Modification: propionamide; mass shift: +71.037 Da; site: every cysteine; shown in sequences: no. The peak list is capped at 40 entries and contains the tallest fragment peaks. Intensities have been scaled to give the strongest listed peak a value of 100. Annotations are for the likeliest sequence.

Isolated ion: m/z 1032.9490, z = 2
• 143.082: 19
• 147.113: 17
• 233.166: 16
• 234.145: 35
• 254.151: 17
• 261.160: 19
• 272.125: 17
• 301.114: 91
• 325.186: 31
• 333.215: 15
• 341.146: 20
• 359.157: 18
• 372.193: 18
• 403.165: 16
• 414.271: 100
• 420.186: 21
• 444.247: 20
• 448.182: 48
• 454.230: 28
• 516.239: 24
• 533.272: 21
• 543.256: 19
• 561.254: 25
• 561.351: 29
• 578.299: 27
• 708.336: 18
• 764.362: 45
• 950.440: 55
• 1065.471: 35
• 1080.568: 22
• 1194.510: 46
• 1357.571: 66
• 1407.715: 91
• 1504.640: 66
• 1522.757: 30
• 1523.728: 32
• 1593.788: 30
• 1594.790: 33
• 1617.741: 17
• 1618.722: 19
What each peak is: y1 (147.113) | y2 (234.145) | y3 (333.215) | y5 (578.299) | y7 (764.362) | y8 (950.440) | y9 (1065.471) | y10 (1194.510) | y11 (1357.571) | y12 (1504.640) | y13 (1617.741) | b3 (301.114) | b4 (448.182) | b6 (708.336) | b5-H2O (543.256) | a4 (420.186) | internal FL-CO (233.166) | internal FL (261.160)
Candidate: GDQFLFYEDWGENMVSK
Confidence in the match: 99%
Competing matches: none close
Mass error: -4.9 ppm
Bond coverage: 12 of 16
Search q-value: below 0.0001
Source protein: Acylamino-acid-releasing enzyme (APEH, P80227)
Protein positions: 201-217
Taxon: Bos taurus
Observed mass: 2063.883 Da
Looks chimeric with: AAESLADPTEYENLFPGLK (2+, m/z 1033.01): b2 (143.082) | b3 (272.125) | b4 (359.157) | y4 (414.271) | y9 (1080.568) | y12 (1407.715) | y14 (1593.788)

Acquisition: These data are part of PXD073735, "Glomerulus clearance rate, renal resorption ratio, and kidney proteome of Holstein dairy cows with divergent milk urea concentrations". The sample was sourced from Bos taurus. Recorded for this sample: strain: German Holstein; material: kidney cortex and medulla; medium: total mixed ration, 15% crude protein. Digest: trypsin. Which instrument? Q Exactive HF.